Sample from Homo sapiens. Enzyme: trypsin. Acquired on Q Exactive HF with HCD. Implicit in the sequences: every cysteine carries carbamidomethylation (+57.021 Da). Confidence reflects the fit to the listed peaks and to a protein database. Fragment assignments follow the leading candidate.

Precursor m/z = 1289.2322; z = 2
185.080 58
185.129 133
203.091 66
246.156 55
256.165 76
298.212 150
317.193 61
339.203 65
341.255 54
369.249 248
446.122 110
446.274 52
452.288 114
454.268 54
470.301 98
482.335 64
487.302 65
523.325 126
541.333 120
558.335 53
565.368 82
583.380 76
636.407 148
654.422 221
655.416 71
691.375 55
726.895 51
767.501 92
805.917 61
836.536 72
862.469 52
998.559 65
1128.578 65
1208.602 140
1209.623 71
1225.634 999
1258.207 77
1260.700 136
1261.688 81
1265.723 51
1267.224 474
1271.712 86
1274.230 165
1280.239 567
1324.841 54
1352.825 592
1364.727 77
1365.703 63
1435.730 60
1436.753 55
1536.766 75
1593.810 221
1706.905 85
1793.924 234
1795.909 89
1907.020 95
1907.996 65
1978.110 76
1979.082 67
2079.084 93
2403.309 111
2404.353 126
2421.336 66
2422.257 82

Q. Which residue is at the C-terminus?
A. Residue: arginine (R).

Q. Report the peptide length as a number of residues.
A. Residue count: 27.

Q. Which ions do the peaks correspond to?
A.
185.129  b2+
246.156  y2+
256.165  int(ALA)
298.212  b3+
317.193  y3+
341.255  a4+
369.249  b4+
482.335  b5+
487.302  y5+
558.335  y6+
565.368  b6-H2O+
583.380  b6+
636.407  b7-H2O+
654.422  b7+
691.375  y14++
726.895  y15++
767.501  b8+
805.917  y17++
836.536  b9-H2O+
862.469  y18++
1128.578  y12+
1208.602  y13-NH3+
1225.634  y13+
1280.239  parent-H2O++
1352.825  b14+
1364.727  y14-NH3+
1435.730  y15-NH3+
1593.810  y17-NH3+
1706.905  y18-NH3+
1793.924  y19-NH3+
1907.020  y20-NH3+
2079.084  y22-NH3+
2403.309  b26+

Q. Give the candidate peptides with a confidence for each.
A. {"IALALTAISLGTARPPPSMSAAGLAAR": "very strong"}